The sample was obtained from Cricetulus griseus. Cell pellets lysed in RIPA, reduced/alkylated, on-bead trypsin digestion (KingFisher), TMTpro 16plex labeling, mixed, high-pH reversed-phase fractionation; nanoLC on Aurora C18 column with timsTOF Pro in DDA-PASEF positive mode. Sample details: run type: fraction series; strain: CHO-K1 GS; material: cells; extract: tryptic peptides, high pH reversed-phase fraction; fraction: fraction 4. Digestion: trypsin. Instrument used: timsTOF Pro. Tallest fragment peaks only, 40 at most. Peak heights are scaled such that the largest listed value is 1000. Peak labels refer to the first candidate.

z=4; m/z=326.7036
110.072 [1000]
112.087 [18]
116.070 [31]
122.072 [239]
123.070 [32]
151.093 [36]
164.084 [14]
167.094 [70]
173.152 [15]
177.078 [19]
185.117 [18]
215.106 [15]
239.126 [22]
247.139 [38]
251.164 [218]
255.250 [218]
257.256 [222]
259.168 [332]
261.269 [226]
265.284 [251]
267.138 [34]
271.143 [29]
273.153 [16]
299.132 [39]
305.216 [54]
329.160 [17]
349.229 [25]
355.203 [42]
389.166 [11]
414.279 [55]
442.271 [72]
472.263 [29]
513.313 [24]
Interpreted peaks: 110.072 = H immonium, 442.271 = b1, 414.279 = a1, 305.216 = whole tag, 513.313 = b2, 112.087 = R-NH3 immonium
Sequence: [TMTpro]-HALPLVGHR [likely, 80%]; or other [long shot, 20%]
Precursor neutral mass: 1302.785 Da